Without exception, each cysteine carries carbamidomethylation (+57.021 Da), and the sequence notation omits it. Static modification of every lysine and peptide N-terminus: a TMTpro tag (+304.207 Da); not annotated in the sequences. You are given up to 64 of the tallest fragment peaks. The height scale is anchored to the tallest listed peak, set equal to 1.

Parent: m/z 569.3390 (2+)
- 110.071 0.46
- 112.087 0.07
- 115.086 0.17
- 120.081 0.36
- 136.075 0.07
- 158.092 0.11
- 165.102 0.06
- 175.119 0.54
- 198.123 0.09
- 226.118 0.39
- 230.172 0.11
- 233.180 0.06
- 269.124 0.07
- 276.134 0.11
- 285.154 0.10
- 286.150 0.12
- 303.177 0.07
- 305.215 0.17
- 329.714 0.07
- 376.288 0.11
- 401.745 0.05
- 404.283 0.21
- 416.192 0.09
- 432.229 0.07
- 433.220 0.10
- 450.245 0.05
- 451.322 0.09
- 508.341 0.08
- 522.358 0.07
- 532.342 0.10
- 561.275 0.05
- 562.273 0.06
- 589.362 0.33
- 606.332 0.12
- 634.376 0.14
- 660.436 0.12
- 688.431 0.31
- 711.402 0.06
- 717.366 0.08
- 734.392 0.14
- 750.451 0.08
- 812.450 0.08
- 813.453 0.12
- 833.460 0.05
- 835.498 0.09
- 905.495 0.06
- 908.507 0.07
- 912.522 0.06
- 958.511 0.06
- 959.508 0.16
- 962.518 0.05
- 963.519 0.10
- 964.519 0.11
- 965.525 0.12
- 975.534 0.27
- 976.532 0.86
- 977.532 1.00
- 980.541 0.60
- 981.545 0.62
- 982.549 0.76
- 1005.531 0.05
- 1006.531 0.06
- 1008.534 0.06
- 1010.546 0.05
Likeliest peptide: VQGVFQR
Match probability: 99%
Not ruled out: -
Modifications: only the fixed ones | Theoretical neutral mass: 1136.6627 Da | Error: +0.7 ppm | Neutral mass: 1136.663 Da | Residues whose order the peaks leave open: none
Ion assignments:
- 110.071 0.46 "unassigned"
- 112.087 0.07 "imm. R-NH3"
- 115.086 0.17 "unassigned"
- 120.081 0.36 "imm. F"
- 136.075 0.07 "unassigned"
- 158.092 0.11 "y1-NH3"
- 165.102 0.06 "unassigned"
- 175.119 0.54 "y1"
- 198.123 0.09 "unassigned"
- 226.118 0.39 "unassigned"
- 230.172 0.11 "unassigned"
- 233.180 0.06 "unassigned"
- 269.124 0.07 "unassigned"
- 276.134 0.11 "unassigned"
- 285.154 0.10 "internal-QGV"
- 286.150 0.12 "y2-NH3"
- 303.177 0.07 "y2"
- 305.215 0.17 "tag ion"
- 329.714 0.07 "unassigned"
- 376.288 0.11 "a1"
- 401.745 0.05 "unassigned"
- 404.283 0.21 "b1"
- 416.192 0.09 "unassigned"
- 432.229 0.07 "unassigned"
- 433.220 0.10 "y3-NH3"
- 450.245 0.05 "y3"
- 451.322 0.09 "unassigned"
- 508.341 0.08 "unassigned"
- 522.358 0.07 "unassigned"
- 532.342 0.10 "b2"
- 561.275 0.05 "unassigned"
- 562.273 0.06 "unassigned"
- 589.362 0.33 "b3"
- 606.332 0.12 "y5"
- 634.376 0.14 "unassigned"
- 660.436 0.12 "a4"
- 688.431 0.31 "b4"
- 711.402 0.06 "unassigned"
- 717.366 0.08 "y6-NH3"
- 734.392 0.14 "y6"
- 750.451 0.08 "unassigned"
- 812.450 0.08 "unassigned"
- 813.453 0.12 "unassigned"
- 833.460 0.05 "unassigned"
- 835.498 0.09 "b5"
- 905.495 0.06 "unassigned"
- 908.507 0.07 "unassigned"
- 912.522 0.06 "unassigned"
- 958.511 0.06 "unassigned"
- 959.508 0.16 "unassigned"
- 962.518 0.05 "unassigned"
- 963.519 0.10 "unassigned"
- 964.519 0.11 "unassigned"
- 965.525 0.12 "unassigned"
- 975.534 0.27 "unassigned"
- 976.532 0.86 "unassigned"
- 977.532 1.00 "unassigned"
- 980.541 0.60 "unassigned"
- 981.545 0.62 "unassigned"
- 982.549 0.76 "unassigned"
- 1005.531 0.05 "unassigned"
- 1006.531 0.06 "unassigned"
- 1008.534 0.06 "unassigned"
- 1010.546 0.05 "unassigned"

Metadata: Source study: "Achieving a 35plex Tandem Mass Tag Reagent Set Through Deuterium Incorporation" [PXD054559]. Organism of origin: Homo sapiens. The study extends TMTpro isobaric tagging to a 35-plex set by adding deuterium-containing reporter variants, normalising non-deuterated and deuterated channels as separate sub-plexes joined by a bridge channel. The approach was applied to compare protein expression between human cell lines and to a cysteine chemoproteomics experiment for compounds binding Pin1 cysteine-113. The sample: material: cells. Proteins were digested with trypsin. Fragmentation = HCD.